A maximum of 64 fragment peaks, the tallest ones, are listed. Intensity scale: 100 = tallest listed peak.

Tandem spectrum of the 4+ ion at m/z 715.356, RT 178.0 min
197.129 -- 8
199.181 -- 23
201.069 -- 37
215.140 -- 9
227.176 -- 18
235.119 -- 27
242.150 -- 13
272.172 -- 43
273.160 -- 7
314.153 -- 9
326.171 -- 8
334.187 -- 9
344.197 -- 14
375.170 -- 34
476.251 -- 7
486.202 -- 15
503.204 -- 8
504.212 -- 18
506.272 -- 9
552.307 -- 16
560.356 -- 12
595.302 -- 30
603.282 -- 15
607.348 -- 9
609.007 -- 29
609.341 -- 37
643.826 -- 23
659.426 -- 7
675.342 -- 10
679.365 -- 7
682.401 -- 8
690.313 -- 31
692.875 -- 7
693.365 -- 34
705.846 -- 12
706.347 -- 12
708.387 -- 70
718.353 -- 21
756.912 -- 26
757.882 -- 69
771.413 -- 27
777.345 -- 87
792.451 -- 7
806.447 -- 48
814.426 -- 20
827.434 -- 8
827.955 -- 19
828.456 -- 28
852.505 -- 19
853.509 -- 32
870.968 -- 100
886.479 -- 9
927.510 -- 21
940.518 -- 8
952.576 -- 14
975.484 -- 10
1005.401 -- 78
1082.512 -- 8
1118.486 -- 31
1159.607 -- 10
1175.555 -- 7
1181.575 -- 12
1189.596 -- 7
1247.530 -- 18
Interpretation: ILPHVVLNERDEPVELC[Nethylmaleimide]SSVEC[Nethylmaleimide]K (confidence 0.99)
Chemical formula: C124H200N32O41S2; Monoisotopic mass: 2857.3990 Da; Matched intensity: 50%; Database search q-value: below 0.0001; From protein: Protein clueless (clu, A1ZAB5); Residues: 619-641; Organism: Drosophila melanogaster; Measured neutral mass: 2857.395 Da
Assigned peaks: {"375.17": "y2", "504.21": "y3", "603.28": "y4", "690.31": "y5", "777.35": "y6", "1005.40": "y7", "503.20": "y7^2", "1118.49": "y8", "1247.53": "y9", "227.18": "b2", "560.36": "b5", "659.43": "b6", "708.39": "b12^2", "756.91": "b13^2", "806.45": "b14^2", "870.97": "b15^2", "927.51": "b16^2", "486.20": "y3-H2O", "199.18": "a2", "197.13": "internal-PV", "235.12": "internal-PH", "326.17": "internal-EPV", "334.19": "internal-PHV"}

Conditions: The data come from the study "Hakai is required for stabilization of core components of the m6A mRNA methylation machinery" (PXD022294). Species sampled: Drosophila melanogaster. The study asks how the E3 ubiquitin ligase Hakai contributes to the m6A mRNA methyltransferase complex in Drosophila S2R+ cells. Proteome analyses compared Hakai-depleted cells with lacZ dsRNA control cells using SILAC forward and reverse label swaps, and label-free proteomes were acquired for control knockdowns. Sample details: strain: S2R+; material: cells; genotype: control knockdown (lacZ dsRNA). Proteolysis: trypsin. The peptide ions were fragmented by HCD; the mass spectrometer was Q Exactive Plus.